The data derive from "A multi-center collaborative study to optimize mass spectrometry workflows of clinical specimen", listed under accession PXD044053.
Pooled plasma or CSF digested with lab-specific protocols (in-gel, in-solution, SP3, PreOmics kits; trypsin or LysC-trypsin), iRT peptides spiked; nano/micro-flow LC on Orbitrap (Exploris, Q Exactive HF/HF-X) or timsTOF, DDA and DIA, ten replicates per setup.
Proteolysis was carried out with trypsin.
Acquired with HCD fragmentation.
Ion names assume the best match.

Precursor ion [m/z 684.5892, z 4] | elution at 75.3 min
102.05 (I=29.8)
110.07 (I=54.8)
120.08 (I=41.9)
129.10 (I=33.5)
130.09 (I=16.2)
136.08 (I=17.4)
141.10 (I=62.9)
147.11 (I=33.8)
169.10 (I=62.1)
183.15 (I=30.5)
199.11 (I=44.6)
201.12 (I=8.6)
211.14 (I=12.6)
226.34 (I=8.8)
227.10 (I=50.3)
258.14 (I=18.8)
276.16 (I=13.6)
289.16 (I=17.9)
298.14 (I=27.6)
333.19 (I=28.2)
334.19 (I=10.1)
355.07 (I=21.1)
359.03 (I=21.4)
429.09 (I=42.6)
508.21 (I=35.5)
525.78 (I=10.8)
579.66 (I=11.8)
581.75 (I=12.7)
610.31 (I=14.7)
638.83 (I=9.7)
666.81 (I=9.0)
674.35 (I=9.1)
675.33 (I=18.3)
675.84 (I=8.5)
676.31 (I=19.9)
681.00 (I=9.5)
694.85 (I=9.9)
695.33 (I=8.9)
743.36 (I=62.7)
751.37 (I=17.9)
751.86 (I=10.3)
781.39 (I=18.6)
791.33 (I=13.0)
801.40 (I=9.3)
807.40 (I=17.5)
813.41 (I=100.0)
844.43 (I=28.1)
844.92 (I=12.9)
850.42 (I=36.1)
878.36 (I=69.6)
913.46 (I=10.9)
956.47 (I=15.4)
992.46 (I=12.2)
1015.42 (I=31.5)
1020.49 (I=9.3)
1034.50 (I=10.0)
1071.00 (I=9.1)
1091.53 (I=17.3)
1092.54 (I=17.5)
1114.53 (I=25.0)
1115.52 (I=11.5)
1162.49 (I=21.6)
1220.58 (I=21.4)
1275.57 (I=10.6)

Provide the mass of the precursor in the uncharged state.
By the relation M = (m/z − 1.00728) × 4, M is 2734.328 Da.

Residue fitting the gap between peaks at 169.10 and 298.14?
The spacing of 129.04 matches glutamate (E), whose residue mass is 129.04.

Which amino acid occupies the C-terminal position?
R, arginine.

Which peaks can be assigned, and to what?
289.16  y2
676.31  y6
791.33  y7
878.36  y8
1015.42  y9
508.21  y9++
1162.49  y10
581.75  y10++
1275.57  y11
751.37  y13++
844.43  y15++
956.47  y17++
1020.49  y18++
1114.53  y20++
743.36  y20+++
813.41  y22+++
610.31  y22++++
169.10  b2
298.14  b3
674.35  b13++
807.40  b8-NH3
141.10  a2
183.15  internal PI-CO
199.11  internal PE-CO
201.12  internal IS
211.14  internal PI
227.10  internal PE
102.05  Imm-E
110.07  Imm-H
120.08  Imm-F

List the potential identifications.
* APEPISTQSHSVLILFHSDNSGENR: 99%